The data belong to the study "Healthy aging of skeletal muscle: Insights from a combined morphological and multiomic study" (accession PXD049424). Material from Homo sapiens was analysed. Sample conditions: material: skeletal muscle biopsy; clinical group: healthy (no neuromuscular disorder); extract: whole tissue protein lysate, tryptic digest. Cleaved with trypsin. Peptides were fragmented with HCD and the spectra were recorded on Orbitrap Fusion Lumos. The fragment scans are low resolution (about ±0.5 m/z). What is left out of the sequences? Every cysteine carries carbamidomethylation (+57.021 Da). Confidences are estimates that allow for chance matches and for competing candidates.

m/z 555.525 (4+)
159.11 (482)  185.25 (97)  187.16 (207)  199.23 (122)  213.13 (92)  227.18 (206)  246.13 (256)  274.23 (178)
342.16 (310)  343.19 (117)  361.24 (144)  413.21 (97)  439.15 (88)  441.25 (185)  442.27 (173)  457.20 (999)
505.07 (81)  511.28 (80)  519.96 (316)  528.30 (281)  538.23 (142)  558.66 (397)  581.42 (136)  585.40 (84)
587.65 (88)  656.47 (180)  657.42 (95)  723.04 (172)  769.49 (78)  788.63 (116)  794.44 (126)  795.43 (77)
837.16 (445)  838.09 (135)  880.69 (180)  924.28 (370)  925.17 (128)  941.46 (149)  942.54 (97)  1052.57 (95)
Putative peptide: VSWSSPMAAHLSEDAKDFIK - 0.90
Elemental formula: C99H151N25O31S; Theoretical neutral mass: 2218.0729 Da; Share of listed intensity explained: 35%; From protein: Obscurin (OBSCN, Q5VST9); Taxon: Homo sapiens; Neutral mass: 2218.071 Da; Order not fixed by the main ion series: V1-S2, A8-L11, S12-D14, A15-K20
Assigned peaks:
- imm(W), 159.11
- y_15 2+, 837.16
- y_15 3+, 558.66
- y_17 2+, 924.28
- b_2, 187.16
- y_16 2+, 880.69
- y_13 2+, 723.04
- y_6 2+, 361.24
- y_14 2+, 788.63
- y_9, 1052.57
- y_16 3+, 587.65